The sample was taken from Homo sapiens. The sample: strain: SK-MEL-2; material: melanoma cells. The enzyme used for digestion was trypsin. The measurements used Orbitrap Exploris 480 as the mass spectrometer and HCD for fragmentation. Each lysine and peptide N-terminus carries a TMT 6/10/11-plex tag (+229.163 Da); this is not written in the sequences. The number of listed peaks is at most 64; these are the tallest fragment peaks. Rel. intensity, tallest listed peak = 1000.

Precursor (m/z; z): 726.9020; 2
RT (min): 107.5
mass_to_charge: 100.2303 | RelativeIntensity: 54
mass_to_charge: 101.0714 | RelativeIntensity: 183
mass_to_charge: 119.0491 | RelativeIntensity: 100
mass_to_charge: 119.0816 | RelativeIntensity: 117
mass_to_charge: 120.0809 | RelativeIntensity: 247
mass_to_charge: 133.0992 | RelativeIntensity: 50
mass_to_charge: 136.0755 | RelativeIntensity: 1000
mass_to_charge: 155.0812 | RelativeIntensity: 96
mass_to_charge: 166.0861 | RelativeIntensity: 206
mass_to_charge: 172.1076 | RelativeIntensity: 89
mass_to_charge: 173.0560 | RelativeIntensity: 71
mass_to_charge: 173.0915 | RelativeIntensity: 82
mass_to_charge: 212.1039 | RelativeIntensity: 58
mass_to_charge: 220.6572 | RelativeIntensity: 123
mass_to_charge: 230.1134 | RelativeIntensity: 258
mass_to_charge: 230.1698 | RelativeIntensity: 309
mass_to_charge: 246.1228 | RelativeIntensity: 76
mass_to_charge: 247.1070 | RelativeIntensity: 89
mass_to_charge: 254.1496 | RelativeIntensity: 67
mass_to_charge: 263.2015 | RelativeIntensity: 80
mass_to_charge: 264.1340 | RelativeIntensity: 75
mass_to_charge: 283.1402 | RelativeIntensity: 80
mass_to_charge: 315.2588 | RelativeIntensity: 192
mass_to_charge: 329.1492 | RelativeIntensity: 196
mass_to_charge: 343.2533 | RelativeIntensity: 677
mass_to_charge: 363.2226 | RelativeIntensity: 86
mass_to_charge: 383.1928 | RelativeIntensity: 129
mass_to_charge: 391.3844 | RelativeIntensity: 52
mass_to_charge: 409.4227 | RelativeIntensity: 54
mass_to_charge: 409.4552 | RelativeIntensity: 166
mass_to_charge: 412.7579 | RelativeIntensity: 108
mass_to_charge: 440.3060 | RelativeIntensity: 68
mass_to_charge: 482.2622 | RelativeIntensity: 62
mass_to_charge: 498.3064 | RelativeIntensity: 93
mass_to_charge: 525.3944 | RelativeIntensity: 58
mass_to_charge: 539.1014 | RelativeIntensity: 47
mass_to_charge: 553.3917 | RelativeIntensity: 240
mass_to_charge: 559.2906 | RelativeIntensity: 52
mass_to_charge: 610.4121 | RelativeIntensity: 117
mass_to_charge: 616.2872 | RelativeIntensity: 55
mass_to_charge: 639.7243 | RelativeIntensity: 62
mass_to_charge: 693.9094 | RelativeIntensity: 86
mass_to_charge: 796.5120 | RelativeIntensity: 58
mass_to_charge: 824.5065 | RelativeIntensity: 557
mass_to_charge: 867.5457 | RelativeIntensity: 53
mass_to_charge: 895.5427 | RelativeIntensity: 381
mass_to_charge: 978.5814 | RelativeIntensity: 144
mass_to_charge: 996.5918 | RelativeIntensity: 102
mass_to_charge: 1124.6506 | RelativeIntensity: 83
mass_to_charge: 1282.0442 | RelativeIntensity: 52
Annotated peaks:
m/z 166.0861: y1 +F
m/z 329.1492: y2 +Y
m/z 343.2533: b1 +L
m/z 440.3060: b2 +P
m/z 553.3917: b3 +I
m/z 610.4121: b4 +G
m/z 824.5065: b6 +DV
m/z 895.5427: b7 +A
m/z 996.5918: b8 +T
m/z 1124.6506: b9 +Q
m/z 978.5814: b8-H2O
m/z 315.2588: a1
m/z 525.3944: a3
m/z 796.5120: a6
m/z 867.5457: a7
m/z 155.0812: internal AT-H2O
m/z 173.0560: internal GD
m/z 173.0915: internal AT
m/z 212.1039: internal TQ-H2O
m/z 230.1134: internal TQ
m/z 383.1928: internal PIGD
m/z 482.2622: internal PIGDV
m/z 101.0714: immonium Q
m/z 120.0809: immonium F
m/z 136.0755: immonium Y
m/z 230.1698: whole tag
Best candidate: LPIGDVATQYF (prob. 0.99)
PTMs: only the fixed ones | Precursor mass error: +2.2 ppm | Explained intensity: 75% | Cleavages seen: 9 of 10 | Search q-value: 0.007 | Peptide ends: one end was not made by the enzyme